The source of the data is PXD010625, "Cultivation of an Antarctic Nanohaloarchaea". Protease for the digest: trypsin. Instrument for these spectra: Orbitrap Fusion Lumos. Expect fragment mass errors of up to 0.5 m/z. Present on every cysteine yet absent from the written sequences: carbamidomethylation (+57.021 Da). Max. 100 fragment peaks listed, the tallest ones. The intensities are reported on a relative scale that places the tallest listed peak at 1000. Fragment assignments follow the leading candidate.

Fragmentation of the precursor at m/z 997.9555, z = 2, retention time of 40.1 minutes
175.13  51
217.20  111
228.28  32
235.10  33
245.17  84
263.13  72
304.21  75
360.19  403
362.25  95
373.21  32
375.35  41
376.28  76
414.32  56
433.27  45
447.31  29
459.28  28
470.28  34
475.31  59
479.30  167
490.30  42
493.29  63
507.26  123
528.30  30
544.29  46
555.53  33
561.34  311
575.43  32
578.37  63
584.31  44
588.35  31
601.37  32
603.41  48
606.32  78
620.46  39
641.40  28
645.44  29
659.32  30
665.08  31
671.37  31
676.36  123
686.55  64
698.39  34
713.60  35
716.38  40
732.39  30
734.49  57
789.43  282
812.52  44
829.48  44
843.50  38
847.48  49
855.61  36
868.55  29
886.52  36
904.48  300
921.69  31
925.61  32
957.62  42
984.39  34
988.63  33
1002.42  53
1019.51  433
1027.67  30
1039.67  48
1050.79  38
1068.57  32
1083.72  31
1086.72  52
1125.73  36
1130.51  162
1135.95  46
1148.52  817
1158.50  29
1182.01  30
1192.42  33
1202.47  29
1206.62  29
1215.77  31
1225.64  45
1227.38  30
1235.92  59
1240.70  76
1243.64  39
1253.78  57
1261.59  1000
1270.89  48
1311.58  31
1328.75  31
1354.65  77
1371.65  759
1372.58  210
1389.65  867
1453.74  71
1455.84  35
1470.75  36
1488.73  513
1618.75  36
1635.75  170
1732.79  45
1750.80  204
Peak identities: 175.13 [y1], 217.20 [a2], 245.17 [b2], 304.21 [y2], 360.19 [b3], 433.27 [y3], 479.30 [a4], 507.26 [b4], 544.29 [y4-17], 561.34 [y4], 578.37 [a5], 588.35 [b5-18], 606.32 [b5], 659.32 [y5-17], 676.36 [y5], 716.38 [b6-18], 734.49 [b6], 789.43 [y6], 829.48 [b7-18], 847.48 [b7], 886.52 [y7-18], 904.48 [y7], 1002.42 [y8-17], 1019.51 [y8], 1130.51 [y9-18], 1148.52 [y9], 1206.62 [b10], 1243.64 [y10-18], 1261.59 [y10], 1371.65 [y11-18], 1389.65 [y11], 1470.75 [y12-18], 1488.73 [y12], 1618.75 [y13-17], 1635.75 [y13], 1732.79 [y14-18], 1750.80 [y14]
Best match: MLDFVQLEDDLDQEER
Probability correct: 99%
Other possibilities: -
Calculated monoisotopic mass: 1993.8939 Da | Cleavages seen: 14 of 15 | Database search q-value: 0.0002 | Neutral mass: 1993.896 Da | Residues whose order the peaks leave open: M1-L2